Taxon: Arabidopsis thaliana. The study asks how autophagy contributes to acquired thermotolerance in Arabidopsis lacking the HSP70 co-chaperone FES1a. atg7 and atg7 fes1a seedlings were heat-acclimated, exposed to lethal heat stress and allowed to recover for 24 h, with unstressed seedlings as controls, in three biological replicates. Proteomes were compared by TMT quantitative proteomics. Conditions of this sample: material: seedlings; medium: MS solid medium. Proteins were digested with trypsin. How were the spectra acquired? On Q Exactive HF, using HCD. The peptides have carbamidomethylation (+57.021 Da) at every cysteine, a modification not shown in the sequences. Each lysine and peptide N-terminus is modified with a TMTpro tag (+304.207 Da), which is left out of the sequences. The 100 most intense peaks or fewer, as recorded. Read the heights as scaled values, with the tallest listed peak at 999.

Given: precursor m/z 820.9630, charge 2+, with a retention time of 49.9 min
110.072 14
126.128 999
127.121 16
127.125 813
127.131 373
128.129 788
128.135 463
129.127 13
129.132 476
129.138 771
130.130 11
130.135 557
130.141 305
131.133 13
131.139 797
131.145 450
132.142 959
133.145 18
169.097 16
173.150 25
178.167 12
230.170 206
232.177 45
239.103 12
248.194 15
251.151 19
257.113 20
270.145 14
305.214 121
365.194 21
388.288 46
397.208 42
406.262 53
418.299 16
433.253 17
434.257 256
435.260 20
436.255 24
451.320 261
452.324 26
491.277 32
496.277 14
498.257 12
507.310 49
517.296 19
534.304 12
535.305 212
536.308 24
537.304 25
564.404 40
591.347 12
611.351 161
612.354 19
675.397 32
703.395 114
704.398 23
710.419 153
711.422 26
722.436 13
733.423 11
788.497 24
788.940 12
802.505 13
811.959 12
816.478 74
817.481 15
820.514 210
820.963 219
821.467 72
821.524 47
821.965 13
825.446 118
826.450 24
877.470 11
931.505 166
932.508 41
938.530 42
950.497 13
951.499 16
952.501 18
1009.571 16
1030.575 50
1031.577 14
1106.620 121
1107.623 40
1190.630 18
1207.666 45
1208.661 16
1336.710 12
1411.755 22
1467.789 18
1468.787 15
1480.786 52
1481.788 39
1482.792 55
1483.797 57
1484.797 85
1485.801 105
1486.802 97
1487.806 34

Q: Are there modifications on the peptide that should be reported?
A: No, none to report.

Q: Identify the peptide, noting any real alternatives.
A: ETPAIDVCK 99%

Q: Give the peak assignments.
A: 126.128: reporter, 127.121: reporter, 127.125: reporter, 127.131: reporter, 128.129: reporter, 128.135: reporter, 129.127: reporter, 129.132: reporter, 129.138: reporter, 130.130: reporter, 130.135: reporter, 130.141: reporter, 131.133: reporter, 131.139: reporter, 131.145: reporter, 132.142: reporter, 133.145: reporter, 169.097: internal PA, 270.145: internal TPA, 305.214: intact tag, 397.208: internal PAID, 406.262: a1, 434.257: b1, 435.260: b1 M+1, 451.320: y1, 452.324: y1 M+1, 496.277: y6-H2O++, 507.310: a2, 517.296: b2-H2O, 535.305: b2, 536.308: b2 M+1, 611.351: y2, 612.354: y2 M+1, 675.397: a4, 703.395: b4, 704.398: b4 M+1, 710.419: y3, 711.422: y3 M+1, 811.959: prec-H2O++, 816.478: b5, 817.481: b5 M+1, 820.963: prec++, 821.467: prec++ M+1, 821.965: prec++ M+2, 825.446: y4, 826.450: y4 M+1, 931.505: b6, 932.508: b6 M+1, 938.530: y5, 1009.571: y6, 1030.575: b7, 1031.577: b7 M+1, 1106.620: y7, 1107.623: y7 M+1, 1207.666: y8, 1208.661: y8 M+1

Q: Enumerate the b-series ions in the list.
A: b1, b2, b4, b5, b6 and b7.